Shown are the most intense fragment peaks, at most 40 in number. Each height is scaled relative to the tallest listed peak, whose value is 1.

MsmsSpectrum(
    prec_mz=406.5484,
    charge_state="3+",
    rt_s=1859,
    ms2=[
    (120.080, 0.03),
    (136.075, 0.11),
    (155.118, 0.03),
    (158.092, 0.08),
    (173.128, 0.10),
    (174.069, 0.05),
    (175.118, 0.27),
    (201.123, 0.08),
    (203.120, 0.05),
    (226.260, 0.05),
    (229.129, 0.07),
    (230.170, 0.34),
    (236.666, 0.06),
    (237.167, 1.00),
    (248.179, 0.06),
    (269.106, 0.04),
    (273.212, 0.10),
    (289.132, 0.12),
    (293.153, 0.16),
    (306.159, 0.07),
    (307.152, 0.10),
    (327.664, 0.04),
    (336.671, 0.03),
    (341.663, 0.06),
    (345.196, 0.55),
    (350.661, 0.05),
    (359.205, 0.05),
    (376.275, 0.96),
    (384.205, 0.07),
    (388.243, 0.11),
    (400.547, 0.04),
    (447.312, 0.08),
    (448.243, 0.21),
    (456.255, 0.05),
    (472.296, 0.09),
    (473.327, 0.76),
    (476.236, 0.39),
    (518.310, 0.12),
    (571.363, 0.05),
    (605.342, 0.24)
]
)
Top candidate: [TMT6plex]-DMHSLVMR
Probability correct: 99%
Mods: a TMT 6/10/11-plex tag on the N-terminus
Theoretical neutral mass: 1216.6259 Da
Precursor mass error: -2.1 ppm
Share of listed intensity explained: 38%
Bond coverage: 6 of 7
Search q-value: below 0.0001
Peak labels: y1+ +R 175.12, y2+ +M 306.16, y4+ +LV 518.31, y5+ +S 605.34, b1+ +[TMT6plex]-D 345.20, b2+ +M 476.24, b3++ +H 307.15, y1-NH3+ 158.09, y2-NH3+ 289.13, b4-H2O++ 341.66, a2+ 448.24, parent-H2O+++ 400.55, tag ion 230.17

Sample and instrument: Taxonomy: Homo sapiens. Experimental condition: strain: SaOS-2; material: osteosarcoma cells; tmt mix: MST4 overexpression and empty vector control, three replicates each. The proteins were cleaved with trypsin. Acquisition details: instrument Orbitrap Fusion, fragmentation HCD.